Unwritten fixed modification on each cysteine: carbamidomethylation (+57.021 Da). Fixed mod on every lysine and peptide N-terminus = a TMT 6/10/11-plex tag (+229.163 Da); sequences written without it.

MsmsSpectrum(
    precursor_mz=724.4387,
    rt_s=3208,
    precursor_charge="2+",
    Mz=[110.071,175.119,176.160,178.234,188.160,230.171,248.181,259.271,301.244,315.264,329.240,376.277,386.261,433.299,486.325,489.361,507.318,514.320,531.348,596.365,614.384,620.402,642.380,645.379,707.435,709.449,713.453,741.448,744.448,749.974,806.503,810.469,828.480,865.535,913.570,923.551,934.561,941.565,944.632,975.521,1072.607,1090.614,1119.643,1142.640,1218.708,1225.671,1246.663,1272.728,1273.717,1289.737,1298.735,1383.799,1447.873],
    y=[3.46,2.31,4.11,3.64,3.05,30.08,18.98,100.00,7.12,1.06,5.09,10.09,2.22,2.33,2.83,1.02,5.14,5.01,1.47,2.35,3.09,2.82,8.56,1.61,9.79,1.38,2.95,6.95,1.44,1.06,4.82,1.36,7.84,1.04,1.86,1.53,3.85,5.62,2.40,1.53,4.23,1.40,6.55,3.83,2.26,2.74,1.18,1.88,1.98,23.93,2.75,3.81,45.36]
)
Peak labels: y1 at 376.28, y2 at 507.32, y3 at 620.40, y4 at 707.44, y5 at 806.50, y6 at 934.56, y8 at 1119.64, b1 at 329.24, b2 at 386.26, b3 at 514.32, b4 at 642.38, b5 at 741.45, b6 at 828.48, b7 at 941.57, b8 at 1072.61, b6-H2O at 810.47, b7-H2O at 923.55, a1 at 301.24, a3 at 486.33, a4 at 614.38, a5 at 713.45, a7 at 913.57, precursor at 1447.87, tag ion at 230.17
Putative peptide: VGQQVSLMK
Confidence: firm
Mods: only the fixed ones
Molecular formula: C58[13C]8H116N14[15N]2O17S
Monoisotopic mass: 1446.8634 Da
Precursor mass error: -0.4 ppm
Explained intensity: 48%
Bonds covered: 8 of 8
Taxon: Bacillus subtilis
Stretches of unproven order: none

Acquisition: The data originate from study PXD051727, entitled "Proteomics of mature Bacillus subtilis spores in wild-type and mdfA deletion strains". Sample from Bacillus subtilis PY79. Sample details: strain: PY79; material: mature spores; extract: high pH reversed-phase peptide fraction; fraction: 7. Enzymatic digestion was performed using trypsin. Source instrument: Orbitrap Fusion.